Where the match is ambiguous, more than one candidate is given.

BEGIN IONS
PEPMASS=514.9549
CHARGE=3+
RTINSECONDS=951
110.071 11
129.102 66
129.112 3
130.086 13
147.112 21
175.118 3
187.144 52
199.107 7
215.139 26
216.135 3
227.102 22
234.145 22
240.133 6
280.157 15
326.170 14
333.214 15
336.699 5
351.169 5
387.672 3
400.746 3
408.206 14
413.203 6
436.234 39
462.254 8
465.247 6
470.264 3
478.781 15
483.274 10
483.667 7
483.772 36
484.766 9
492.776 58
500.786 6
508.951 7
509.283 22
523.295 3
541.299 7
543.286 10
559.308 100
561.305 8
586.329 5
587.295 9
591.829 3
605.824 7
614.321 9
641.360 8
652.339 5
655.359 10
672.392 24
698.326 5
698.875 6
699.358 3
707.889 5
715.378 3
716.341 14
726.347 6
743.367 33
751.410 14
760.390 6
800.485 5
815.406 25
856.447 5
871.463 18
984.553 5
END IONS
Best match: KREEAEKLPEVSK
Probability: 99%
Lower-ranked matches: nothing close
Modified residues: none; Formula: C66H115N19O23; Cleavages seen: 9 of 12; Residues the ladder does not order: K1-E4
Assigned peaks:
- 147.112: y1
- 234.145: y2
- 333.214: y3
- 462.254: y4
- 559.308: y5
- 280.157: y5²⁺
- 672.392: y6
- 336.699: y6²⁺
- 800.485: y7
- 400.746: y7²⁺
- 500.786: y9²⁺
- 543.286: b4
- 614.321: b5
- 743.367: b6
- 871.463: b7
- 436.234: b7²⁺
- 984.553: b8
- 492.776: b8²⁺
- 541.299: b9²⁺
- 605.824: b10²⁺
- 655.359: b11²⁺
- 698.875: b12²⁺
- 129.102: y1-H2O
- 130.086: y1-NH3
- 216.135: y2-H2O
- 726.347: b6-NH3
- 483.772: b8-H2O²⁺
- 586.329: a5
- 508.951: p-H2O³⁺
- 509.283: p-NH3³⁺
- 199.107: int PE-CO
- 227.102: int PE
- 326.170: int PEV
- 413.203: int PEVS
- 129.112: immonium R
Apparently also in the isolation window: TLVEHVGM(ox)K (2+, m/z 515.27): b2 215.139, y3 351.169, y5 587.295, y6 716.341, y7 815.406

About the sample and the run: Sample origin: Homo sapiens. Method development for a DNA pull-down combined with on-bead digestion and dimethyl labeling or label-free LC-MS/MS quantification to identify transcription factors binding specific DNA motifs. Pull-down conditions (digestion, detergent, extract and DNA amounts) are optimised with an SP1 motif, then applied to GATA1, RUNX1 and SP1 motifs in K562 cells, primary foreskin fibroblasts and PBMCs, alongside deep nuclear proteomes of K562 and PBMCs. Sample details: method: label-free. The protease used was trypsin. The data were collected using HCD fragmentation.